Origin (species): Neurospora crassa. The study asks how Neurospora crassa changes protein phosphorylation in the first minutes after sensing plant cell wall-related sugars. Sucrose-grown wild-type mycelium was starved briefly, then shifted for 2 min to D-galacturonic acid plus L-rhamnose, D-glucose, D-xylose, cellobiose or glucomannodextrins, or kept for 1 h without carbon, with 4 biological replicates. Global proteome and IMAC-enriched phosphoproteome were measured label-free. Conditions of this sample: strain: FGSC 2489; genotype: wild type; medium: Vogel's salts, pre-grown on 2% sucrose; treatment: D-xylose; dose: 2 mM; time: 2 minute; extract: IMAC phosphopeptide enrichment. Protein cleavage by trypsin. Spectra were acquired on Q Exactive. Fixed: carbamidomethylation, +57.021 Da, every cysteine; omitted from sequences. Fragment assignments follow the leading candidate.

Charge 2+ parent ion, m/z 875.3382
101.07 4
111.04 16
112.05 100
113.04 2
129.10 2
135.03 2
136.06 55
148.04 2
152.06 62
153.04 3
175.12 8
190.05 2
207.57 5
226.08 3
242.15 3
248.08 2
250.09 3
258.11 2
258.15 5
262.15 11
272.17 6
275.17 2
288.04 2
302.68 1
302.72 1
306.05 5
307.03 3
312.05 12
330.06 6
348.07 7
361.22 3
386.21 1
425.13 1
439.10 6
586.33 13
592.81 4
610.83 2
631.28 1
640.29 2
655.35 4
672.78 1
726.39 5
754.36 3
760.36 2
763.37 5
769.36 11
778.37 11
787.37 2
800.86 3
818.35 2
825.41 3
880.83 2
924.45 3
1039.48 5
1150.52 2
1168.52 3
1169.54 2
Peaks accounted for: 175.12 = y1+, 262.15 = y2+, 361.22 = y3+, 586.33 = y5+, 258.15 = b3+, 386.21 = b4+, 655.35 = y6-H3PO4+, 726.39 = y7-H3PO4+, 101.07 = imm(Q)
Best candidate: SGLQEDS[Phospho]EAS[Phospho]PQVSR
ID confidence: 0.90
PTMs: phosphorylation on S7 and phosphorylation on S10
Molecular formula: C63H106N20O34P2
Theoretical neutral mass: 1748.6656 Da
Error: -2.1 ppm
Explained intensity: 12%
Bond coverage: 6 of 14
Taxon: Neurospora crassa
Precursor neutral mass: 1748.662 Da